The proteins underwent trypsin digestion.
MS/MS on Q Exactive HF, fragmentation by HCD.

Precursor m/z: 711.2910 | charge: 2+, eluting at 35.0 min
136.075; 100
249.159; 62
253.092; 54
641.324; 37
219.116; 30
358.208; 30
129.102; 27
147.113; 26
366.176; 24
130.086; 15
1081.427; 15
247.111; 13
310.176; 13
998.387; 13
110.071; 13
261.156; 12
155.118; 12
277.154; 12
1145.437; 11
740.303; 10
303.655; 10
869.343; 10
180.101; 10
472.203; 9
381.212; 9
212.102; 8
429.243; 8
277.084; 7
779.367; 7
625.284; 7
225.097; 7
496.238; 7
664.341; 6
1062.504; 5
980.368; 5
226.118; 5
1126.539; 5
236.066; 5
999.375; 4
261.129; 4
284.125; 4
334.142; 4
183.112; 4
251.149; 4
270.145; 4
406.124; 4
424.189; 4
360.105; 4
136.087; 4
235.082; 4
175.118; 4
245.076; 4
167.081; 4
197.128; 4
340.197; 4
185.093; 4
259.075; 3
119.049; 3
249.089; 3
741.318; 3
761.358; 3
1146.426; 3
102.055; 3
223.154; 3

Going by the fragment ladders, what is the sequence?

Neutral precursor mass: 1420.567 Da, from m/z 711.2910 at charge 2+.

y ladder from the C-terminus, baseline water + proton = 19.018:
y1 147.113: +128.095 = K
y2 310.176: +163.063 = Y
y3 381.212: +71.036 = A
y4 496.238: +115.026 = D
y5 625.284: +129.046 = E
y6 740.303: +115.019 = D
y7 869.343: +129.040 = E
y8 998.387: +129.044 = E
y9 1145.437: +147.050 = M(+15.99)
Subtract the last y ion from the whole peptide (MH+): 276.14 = tentatively L/I + Y, order unknown

Reading the b ions from the N-terminus, with a proton (1.007) as the start:
b2 277.154: +276.147 = tentatively L/I + Y, order unknown
b3 424.189: +147.035 = M(+15.99)

That gives <gap 276.147>M[Oxidation]EEDEDAYK; these steps do not settle the rest.

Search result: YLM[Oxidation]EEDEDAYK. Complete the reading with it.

276.147 = YL (calculated 276.147)
Calculated mass 1420.570 Da; observed 1420.567 Da.

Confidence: 99%
Annotation: 136.075 imm. Y; 249.159 a2; 129.102 y1-H2O; 147.113 y1; 130.086 y1-NH3; 1081.427 y9-CH4SO; 310.176 y2; 998.387 y8; 277.154 b2; 1145.437 y9; 740.303 y6; 869.343 y7; 381.212 y3; 277.084 M[Oxidation]E internal; 625.284 y5; 496.238 y4; 980.368 y8-H2O; 406.124 M[Oxidation]EE internal; 424.189 b3; 360.105 DED internal; 245.076 ED internal; 259.075 M[Oxidation]E-H2O internal; 249.089 M[Oxidation]E-CO internal; 102.055 imm. E